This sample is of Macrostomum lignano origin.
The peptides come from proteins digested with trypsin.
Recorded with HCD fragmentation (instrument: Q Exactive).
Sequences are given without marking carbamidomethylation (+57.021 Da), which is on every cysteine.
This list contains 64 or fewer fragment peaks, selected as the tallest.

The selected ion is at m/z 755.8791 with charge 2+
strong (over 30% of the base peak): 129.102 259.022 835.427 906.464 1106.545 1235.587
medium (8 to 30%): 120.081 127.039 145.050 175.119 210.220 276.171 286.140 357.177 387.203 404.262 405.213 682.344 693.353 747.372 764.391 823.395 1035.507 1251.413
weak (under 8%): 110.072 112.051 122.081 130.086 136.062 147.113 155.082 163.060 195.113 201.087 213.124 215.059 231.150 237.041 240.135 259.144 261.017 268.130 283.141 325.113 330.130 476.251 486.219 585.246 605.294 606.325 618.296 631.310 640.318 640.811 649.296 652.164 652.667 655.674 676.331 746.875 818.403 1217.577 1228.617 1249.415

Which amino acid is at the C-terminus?
Arginine, R.

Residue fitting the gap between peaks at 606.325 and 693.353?
The spacing of 87.028 matches serine (S), whose residue mass is 87.032.

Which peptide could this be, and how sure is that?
{"FKEAEAAASSDKTR": "99%"}

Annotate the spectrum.
imm F 120.081, y1 175.119, internal EA 201.087, b2-NH3 259.144, b2 276.171, internal EAE 330.130, b3-H2O 387.203, y3 404.262, b3 405.213, b4 476.251, b5 605.294, y5 606.325, b12++ 618.296, b6 676.331, y13++ 682.344, y6 693.353, p-H2O++ 746.875, b7 747.372, y7 764.391, b8 818.403, y8 835.427, y9 906.464, y10 1035.507, y11 1106.545, b12-H2O 1217.577, b12 1235.587

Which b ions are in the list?
b2, b3, b4, b5, b6, b7, b8 and b12.

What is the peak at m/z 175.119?
m/z: 175.119 | Ion: y1 | Description: the last residue (R), charge 1+

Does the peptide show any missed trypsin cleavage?
Yes, 2; the enzyme did not cut after K2 and K12.

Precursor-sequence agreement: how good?
Compared with the calculated m/z (755.8784), the error amounts to +0.9 ppm.